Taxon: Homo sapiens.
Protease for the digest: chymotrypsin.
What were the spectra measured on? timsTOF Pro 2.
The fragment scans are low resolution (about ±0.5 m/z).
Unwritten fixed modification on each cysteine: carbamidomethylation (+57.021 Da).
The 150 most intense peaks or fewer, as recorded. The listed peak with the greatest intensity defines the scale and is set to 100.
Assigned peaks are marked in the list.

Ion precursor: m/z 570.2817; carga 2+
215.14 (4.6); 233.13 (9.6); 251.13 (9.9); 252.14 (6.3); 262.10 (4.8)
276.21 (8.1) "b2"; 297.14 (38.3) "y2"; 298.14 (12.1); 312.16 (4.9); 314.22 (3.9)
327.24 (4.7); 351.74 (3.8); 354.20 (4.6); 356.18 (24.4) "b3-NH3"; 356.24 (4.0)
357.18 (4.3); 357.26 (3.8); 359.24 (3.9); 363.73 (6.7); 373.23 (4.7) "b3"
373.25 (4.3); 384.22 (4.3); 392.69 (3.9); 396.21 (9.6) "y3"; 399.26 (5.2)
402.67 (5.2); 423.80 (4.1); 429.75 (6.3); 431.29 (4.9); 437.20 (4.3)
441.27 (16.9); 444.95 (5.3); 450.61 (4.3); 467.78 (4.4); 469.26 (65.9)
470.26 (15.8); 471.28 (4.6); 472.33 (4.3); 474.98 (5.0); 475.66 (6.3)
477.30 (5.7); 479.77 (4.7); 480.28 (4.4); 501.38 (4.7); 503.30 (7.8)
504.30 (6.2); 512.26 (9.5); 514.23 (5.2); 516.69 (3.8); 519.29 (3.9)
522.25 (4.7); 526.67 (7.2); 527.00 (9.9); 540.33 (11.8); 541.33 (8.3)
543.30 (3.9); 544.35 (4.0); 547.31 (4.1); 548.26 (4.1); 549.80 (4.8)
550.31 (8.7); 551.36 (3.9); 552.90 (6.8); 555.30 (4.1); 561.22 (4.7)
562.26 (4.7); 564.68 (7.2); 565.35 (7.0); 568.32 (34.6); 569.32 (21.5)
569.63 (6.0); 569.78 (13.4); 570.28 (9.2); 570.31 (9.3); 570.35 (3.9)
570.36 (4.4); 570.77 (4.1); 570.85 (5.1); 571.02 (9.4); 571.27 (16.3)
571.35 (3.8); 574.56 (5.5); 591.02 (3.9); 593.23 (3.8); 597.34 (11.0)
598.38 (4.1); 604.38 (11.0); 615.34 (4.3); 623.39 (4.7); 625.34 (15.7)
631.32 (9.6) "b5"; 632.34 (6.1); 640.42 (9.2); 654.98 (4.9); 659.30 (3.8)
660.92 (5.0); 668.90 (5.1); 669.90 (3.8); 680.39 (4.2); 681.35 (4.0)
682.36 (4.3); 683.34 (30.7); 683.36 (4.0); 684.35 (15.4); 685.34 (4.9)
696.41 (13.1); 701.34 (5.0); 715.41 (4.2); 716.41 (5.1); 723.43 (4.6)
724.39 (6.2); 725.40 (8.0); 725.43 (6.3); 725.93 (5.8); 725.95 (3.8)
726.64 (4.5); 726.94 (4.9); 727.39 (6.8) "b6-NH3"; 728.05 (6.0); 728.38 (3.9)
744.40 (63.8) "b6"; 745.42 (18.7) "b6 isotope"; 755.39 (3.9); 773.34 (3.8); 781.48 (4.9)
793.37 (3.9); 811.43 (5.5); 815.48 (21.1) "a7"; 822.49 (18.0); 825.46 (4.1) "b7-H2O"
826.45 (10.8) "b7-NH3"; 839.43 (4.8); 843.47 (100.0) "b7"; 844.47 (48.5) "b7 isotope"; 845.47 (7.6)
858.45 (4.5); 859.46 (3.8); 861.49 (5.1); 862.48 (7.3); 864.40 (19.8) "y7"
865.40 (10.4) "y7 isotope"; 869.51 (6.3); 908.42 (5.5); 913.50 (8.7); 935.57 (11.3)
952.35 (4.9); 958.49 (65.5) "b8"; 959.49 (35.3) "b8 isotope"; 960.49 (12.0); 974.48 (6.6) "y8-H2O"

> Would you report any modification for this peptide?
No modification to report.

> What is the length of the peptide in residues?
Its length is 9 residues.

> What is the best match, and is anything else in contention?
* FKPEELVDY | very strong

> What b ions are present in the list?
b2, b3, b5, b6, b7 and b8.

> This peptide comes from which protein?
Putative nucleoside diphosphate kinase (NME2P1, O60361), residues 119 to 127; it is shared, with other genes numbering 1.

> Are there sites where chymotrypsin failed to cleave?
2, namely after F1 and L6.

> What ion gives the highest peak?
m/z 843.47 represents b7, namely the first 7 residues (FKPEELV), charge 1+.